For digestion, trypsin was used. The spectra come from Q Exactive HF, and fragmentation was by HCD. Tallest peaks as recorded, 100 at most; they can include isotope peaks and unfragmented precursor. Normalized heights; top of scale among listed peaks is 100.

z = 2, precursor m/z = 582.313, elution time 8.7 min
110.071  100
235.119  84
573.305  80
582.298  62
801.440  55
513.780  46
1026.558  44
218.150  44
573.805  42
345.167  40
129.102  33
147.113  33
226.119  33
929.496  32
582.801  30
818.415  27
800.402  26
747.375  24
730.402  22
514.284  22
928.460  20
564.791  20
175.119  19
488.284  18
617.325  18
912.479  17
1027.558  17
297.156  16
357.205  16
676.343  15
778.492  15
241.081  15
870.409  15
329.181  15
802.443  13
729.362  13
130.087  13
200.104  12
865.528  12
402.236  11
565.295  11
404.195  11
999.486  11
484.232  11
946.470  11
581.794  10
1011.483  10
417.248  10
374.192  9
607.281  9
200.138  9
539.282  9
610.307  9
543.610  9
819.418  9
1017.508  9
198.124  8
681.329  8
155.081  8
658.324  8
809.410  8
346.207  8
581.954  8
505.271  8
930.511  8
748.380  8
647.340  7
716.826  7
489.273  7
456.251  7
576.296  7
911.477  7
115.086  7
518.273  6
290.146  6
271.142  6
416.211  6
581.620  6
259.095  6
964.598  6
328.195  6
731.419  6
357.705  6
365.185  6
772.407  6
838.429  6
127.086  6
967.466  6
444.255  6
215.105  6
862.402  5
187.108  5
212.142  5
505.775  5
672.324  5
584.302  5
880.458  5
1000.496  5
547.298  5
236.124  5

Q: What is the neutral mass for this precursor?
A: 1162.611 Da, obtained as 2 × (m/z − 1.00728).

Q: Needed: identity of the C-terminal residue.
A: The residue is lysine (K).

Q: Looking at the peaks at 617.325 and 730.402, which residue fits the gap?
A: Observed 113.077, residue mass 113.084, matched to leucine or isoleucine (L/I).

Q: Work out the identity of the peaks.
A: 110.07 immonium H; 235.12 b(2); 573.31 p-H2O++; 801.44 y(8); 513.78 y(10)++; 1026.56 y(10); 218.15 y(2); 573.81 p-H2O++ M+1; 345.17 b(3)-H2O; 129.10 y(1)-H2O; 147.11 y(1); 226.12 int(PQ); 929.50 y(9); 818.42 b(8); 800.40 b(8)-H2O; 747.38 b(7); 730.40 y(7); 514.28 y(10)++ M+1; 928.46 b(9)-H2O; 488.28 y(5); 617.33 y(6); 912.48 y(9)-NH3; 1027.56 y(10) M+1; 297.16 int(PQA); 676.34 b(6); 329.18 y(3)-NH3; 802.44 y(8) M+1; 729.36 b(7)-H2O; 130.09 y(1)-NH3; 200.10 int(QA); 999.49 b(10)-H2O; 946.47 b(9); 417.25 y(4); 374.19 b(7)++; 200.14 y(2)-H2O; 539.28 int(PQALE); 819.42 b(8) M+1; 1017.51 b(10); 198.12 int(PQ-CO); 658.32 b(6)-H2O; 346.21 y(3); 505.27 y(10)-NH3++; 748.38 b(7) M+1; 456.25 y(9)-H2O++; 271.14 int(AAQ); 328.20 y(3)-H2O; 365.19 b(7)-H2O++; 505.78 y(10)-NH3++ M+1; 1000.50 b(10)-H2O M+1; 547.30 b(5); 236.12 b(2) M+1

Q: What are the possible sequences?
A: HPQALEAAQAK - near certain, 99%

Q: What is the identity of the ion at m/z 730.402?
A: Assignment for m/z 730.402: y(7), i.e. the last 7 residues (LEAAQAK), charge 1+.